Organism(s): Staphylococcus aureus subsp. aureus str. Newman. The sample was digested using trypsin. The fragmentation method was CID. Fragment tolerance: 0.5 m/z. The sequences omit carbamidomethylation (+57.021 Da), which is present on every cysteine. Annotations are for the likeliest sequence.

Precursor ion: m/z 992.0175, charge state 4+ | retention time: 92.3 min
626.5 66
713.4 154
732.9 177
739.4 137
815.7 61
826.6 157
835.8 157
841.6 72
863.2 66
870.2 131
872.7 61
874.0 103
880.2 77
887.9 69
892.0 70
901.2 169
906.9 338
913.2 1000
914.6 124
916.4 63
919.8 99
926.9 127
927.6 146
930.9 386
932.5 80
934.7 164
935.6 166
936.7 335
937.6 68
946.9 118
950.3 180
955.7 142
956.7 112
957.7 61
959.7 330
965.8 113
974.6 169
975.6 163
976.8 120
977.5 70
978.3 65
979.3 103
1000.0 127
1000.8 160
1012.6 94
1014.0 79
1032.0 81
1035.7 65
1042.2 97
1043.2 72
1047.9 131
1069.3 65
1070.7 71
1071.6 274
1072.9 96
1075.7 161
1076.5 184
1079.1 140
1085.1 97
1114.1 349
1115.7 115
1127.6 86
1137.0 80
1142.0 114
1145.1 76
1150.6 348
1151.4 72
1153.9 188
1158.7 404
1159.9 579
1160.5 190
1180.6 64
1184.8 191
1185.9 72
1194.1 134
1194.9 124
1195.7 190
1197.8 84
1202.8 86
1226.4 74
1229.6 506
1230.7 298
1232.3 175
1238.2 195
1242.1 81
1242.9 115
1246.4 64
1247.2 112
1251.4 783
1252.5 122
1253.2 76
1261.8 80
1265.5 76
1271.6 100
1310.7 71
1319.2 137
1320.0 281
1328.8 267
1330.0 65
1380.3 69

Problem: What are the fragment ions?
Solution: [(713.4, "y6"), (826.6, "y7 +L"), (1071.6, "y10 +ASS"), (1158.7, "y11 +S"), (1229.6, "y12 +A"), (1328.8, "y13 +V"), (926.9, "y18++"), (1159.9, "y32+++"), (739.4, "b6"), (1251.4, "b22++"), (936.7, "b25+++ +K(+8)VA"), (913.2, "b24+++ or y8"), (1114.1, "y31+++ or b31+++"), (1230.7, "y12 13C")]

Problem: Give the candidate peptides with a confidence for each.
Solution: {"EVFIHLTDK(+8)SETIR(+10)PELSNASDK(+8)VASASSLSQDEVK(+8)": "99%"}

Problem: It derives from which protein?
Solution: HTH-type transcriptional regulator MgrA (mgrA, P0C1S0), residues 93 to 128.

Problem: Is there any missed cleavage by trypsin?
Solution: The peptide contains none.

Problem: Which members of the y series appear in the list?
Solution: y6, y7, y10, y11, y12, y13, y18 and y32.